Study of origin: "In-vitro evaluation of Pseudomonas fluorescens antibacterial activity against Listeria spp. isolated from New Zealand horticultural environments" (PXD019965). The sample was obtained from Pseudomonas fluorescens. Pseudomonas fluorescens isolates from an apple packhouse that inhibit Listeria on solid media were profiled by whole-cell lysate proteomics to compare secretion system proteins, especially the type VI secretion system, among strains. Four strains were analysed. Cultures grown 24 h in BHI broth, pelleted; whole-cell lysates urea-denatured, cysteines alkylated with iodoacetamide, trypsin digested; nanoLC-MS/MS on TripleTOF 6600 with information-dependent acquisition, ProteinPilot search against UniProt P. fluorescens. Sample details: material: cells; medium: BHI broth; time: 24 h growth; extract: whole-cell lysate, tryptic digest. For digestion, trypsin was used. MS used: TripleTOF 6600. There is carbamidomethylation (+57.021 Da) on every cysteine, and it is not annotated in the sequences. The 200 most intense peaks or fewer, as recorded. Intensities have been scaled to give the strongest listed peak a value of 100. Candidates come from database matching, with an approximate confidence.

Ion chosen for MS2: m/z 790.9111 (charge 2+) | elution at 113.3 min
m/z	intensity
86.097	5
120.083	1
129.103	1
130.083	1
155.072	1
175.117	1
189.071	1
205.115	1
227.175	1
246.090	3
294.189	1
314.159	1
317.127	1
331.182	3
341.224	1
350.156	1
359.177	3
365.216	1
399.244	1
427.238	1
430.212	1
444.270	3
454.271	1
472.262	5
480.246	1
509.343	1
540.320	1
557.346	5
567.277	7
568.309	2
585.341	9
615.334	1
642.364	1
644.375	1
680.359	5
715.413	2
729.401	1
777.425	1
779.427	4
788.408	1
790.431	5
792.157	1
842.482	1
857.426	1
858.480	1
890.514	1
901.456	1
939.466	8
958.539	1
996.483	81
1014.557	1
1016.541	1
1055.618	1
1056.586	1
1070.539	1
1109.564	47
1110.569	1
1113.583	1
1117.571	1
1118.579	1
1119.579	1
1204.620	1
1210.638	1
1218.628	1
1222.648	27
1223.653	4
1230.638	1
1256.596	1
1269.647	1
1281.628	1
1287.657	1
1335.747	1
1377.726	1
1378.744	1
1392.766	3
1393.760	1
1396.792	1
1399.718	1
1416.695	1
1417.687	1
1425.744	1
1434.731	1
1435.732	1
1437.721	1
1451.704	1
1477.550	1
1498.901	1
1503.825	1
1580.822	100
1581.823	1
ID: GMGLLLGCVLSDAFK - uncertain / GMGLLIGCVLSDAFK - uncertain
Mass alone cannot separate the I and L versions.
Peak assignments under the best match:
86.097  Imm-L/I
120.083  Imm-F
129.103  y1-H2O+
189.071  b2+
227.175  internal LL
246.090  b3+
317.127  internal GCV
331.182  a4+
359.177  b4+
365.216  y3+
430.212  internal LGCV
472.262  b5+
480.246  y4+
557.346  a6+
567.277  y5+
585.341  b6+
642.364  b7+
680.359  y6+
779.427  y7+
901.456  b9+
939.466  y8+
996.483  y9+
1014.557  b10+
1109.564  y10+
1110.569  y10+ 13C
1204.620  y11-H2O+
1222.648  y11+
1223.653  y11+ 13C
1269.647  b13-H2O+
1287.657  b13+
1335.747  y12+
1392.766  y13+
1393.760  y13+ 13C
1416.695  b14-H2O+
1417.687  b14-H2O+ 13C
1434.731  b14+
1435.732  b14+ 13C
1580.822  prec+
1581.823  prec+ 13C
Likely co-fragmented peptide: AMFLCELALDLAGR, charge 2, m/z 790.40; its peaks: y1+ 175.117, b3+ 350.156, y6+ 644.375, y7+ 715.413, y10+ 1117.571, y12+ 1377.726